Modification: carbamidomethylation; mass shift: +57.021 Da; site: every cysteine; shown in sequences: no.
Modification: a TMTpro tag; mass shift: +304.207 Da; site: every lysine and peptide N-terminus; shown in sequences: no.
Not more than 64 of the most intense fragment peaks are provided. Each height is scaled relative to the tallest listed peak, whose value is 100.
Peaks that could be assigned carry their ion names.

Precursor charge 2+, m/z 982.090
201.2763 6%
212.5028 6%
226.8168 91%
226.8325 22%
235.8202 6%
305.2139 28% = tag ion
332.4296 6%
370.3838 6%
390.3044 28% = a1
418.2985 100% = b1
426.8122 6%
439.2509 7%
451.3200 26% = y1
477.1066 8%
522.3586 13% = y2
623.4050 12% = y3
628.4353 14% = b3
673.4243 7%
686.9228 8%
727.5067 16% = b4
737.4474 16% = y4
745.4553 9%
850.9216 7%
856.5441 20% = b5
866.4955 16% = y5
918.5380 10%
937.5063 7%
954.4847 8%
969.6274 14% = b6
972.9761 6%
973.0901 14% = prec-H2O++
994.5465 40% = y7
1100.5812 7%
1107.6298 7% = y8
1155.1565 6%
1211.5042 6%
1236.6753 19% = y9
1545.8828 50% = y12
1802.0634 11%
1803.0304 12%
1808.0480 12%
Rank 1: LPLVELGAENTAK
Conf.: near certain, 99%
Other possibilities: none found
Formula: C76[13C]14H153N17[15N]4O26
Explained intensity: 61%
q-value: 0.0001
From protein: 4-hydroxy-tetrahydrodipicolinate synthase (dapA, Q6MRM9)
Location: 270-282

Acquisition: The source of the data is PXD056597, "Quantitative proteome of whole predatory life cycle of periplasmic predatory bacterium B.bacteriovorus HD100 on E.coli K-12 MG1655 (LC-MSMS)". Organism: Bdellovibrio bacteriovorus HD100. Sample conditions: strain: HD100 and K-12 MG1655; material: cell pellet; genotype: wild type; medium: Ca/HEPES buffer. Proteolysis was carried out with trypsin. The instrument used was Orbitrap Fusion Lumos.